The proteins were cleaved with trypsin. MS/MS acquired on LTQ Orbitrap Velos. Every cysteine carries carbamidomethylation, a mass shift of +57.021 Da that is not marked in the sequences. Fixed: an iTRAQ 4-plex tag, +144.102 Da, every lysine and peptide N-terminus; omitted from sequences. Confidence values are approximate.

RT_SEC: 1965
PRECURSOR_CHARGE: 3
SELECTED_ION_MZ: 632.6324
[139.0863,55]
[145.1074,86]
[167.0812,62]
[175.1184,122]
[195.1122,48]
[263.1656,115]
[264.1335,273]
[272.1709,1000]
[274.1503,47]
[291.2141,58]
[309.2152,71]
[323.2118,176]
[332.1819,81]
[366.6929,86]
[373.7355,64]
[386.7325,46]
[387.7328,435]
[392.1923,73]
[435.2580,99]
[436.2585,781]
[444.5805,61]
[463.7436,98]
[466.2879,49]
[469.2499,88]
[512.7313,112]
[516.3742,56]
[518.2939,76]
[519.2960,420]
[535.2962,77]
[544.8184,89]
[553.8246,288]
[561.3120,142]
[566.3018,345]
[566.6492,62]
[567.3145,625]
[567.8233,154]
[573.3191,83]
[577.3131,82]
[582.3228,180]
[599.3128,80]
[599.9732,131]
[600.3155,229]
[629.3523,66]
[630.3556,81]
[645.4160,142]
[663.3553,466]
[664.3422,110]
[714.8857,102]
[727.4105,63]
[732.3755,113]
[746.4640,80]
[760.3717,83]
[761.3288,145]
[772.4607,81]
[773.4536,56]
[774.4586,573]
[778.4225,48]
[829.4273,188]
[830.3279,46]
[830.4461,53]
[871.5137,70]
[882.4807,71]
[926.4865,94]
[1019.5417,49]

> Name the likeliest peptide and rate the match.
VKEEPPS[Phospho]PPQS[Phospho]PR (99%)

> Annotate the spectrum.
{"y1 +R": 175.1184, "y2 +P": 272.1709, "y6": 761.3288, "b2 +VK": 516.3742, "b3 +E": 645.4160, "b3++": 323.2118, "b4 +E": 774.4586, "b4++": 387.7328, "b5 +P": 871.5137, "b5++": 436.2585, "y4-H3PO4": 469.2499, "y5-H3PO4": 566.3018, "y6-H3PO4": 663.3553, "y6-H3PO4++": 332.1819, "y9-H3PO4++": 512.7313, "b7-H3PO4++": 519.2960, "b8-H3PO4++": 567.8233, "a4": 746.4640, "prec-H3PO4+++": 599.9732, "internal PP": 195.1122, "tag ion": 145.1074, "prec-H3PO4+++ iso1": 600.3155}

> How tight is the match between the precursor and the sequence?
The theoretical value, m/z 632.6351, yields a relative error of -4.3 ppm.

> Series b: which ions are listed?
b2, b3, b4 and b5.

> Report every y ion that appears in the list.
y1, y2 and y6.

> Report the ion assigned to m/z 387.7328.
At m/z 387.7328: b4++, corresponding to the first 4 residues (VKEE), charge 2+.